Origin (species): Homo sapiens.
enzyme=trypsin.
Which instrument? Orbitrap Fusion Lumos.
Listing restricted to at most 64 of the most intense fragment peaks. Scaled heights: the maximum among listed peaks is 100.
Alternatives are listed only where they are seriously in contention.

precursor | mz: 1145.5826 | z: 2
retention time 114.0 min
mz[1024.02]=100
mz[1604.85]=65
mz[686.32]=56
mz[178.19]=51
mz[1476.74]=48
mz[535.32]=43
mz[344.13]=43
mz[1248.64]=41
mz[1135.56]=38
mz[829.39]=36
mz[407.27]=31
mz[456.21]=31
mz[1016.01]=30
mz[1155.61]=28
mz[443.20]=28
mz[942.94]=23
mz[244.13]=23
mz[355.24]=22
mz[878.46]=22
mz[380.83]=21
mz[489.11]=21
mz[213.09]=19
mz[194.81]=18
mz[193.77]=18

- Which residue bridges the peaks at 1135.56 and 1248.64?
  Between the peaks lies a gap of 113.08, matching leucine or isoleucine (L/I), for which the residue mass is 113.08.

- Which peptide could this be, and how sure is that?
  KDPDMVKDIINEEEVQFLK
How sure: secure, 99%
Next best: nothing close

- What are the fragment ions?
    213.09 int DP
  244.13 b2
  344.13 int PDM
  407.27 y3
  443.20 int PDMV
  456.21 b4
  535.32 y4
  686.32 b6
  1024.02 y17^2+
  1135.56 y9
  1155.61 b10
  1248.64 y10
  1476.74 y12
  1604.85 y13

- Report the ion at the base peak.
  Ion: y17^2+. m/z: 1024.02. Corresponds to the last 17 residues (PDMVKDIINEEEVQFLK), charge 2+.

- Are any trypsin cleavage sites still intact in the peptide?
  Cleavage did not occur after K1 and K7; the total is 2.

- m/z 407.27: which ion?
  The ion y3 accounts for m/z 407.27: the last 3 residues (FLK), charge 1+.